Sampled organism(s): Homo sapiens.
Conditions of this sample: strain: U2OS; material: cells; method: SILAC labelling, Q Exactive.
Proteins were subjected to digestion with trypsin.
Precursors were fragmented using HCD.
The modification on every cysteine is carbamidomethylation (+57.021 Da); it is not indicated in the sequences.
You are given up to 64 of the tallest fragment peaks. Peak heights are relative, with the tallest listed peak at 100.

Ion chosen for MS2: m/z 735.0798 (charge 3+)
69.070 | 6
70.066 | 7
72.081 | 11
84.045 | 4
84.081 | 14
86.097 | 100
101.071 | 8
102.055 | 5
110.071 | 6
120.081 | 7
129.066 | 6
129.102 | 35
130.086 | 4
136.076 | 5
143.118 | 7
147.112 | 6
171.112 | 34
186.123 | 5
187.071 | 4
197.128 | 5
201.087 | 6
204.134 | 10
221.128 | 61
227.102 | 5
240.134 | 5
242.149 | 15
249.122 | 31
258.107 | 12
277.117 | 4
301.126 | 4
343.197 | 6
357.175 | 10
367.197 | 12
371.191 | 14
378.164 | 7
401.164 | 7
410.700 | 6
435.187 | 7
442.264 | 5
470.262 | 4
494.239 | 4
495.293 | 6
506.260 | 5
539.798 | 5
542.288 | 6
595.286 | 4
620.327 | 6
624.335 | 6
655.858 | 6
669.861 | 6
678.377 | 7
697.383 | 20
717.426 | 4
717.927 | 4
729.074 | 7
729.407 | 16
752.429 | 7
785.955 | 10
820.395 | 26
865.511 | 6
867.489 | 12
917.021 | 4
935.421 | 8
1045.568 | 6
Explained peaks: 72.081 -> V immonium; 84.045 -> E-H2O immonium; 84.081 -> K-NH3 immonium; 86.097 -> L/I immonium; 101.071 -> GA-CO internal; 102.055 -> E immonium; 110.071 -> H immonium; 129.066 -> GA internal; 129.102 -> y1-H2O; 130.086 -> y1-NH3; 136.076 -> Y immonium; 143.118 -> a2; 147.112 -> y1; 171.112 -> b2; 186.123 -> y2-H2O; 201.087 -> AE internal; 204.134 -> y2; 242.149 -> b3; 258.107 -> GAE internal; 301.126 -> YH internal; 343.197 -> a4; 357.175 -> GAEV internal; 367.197 -> y3; 371.191 -> b4; 442.264 -> a5; 470.262 -> b5; 495.293 -> y4; 620.327 -> b11(2+); 624.335 -> y5; 669.861 -> b12(2+); 678.377 -> y17(3+); 697.383 -> y18(3+); 717.426 -> y12(2+); 717.927 -> y12(2+)+i; 729.074 -> p-H2O(3+); 729.407 -> p-NH3(3+); 752.429 -> y6; 785.955 -> y13(2+); 865.511 -> y7; 867.489 -> y14(2+); 917.021 -> y15(2+); 1045.568 -> y18(2+)
Best match: IGAEVYHNLKNVIKEKYGK (prob. 99%)
PTMs: none; Formula: C101H163N27O28; Theoretical neutral mass: 2202.2161 Da; Error: +0.7 ppm; Backbone bonds with an ion: 15 of 18; Protein: Alpha-enolase (ENO1, P06733); Protein positions: 184-202; Protein's organism: Homo sapiens; Measured neutral mass: 2202.218 Da; Order not shown by the fragments: N8-N11
Likely also present: TFEGVDPQTTSMR/2 at m/z 734.84, with 249.122 -> b2; 378.164 -> b3; 435.187 -> b4; 494.239 -> y4; 595.286 -> y5; 820.395 -> y7; 935.421 -> y8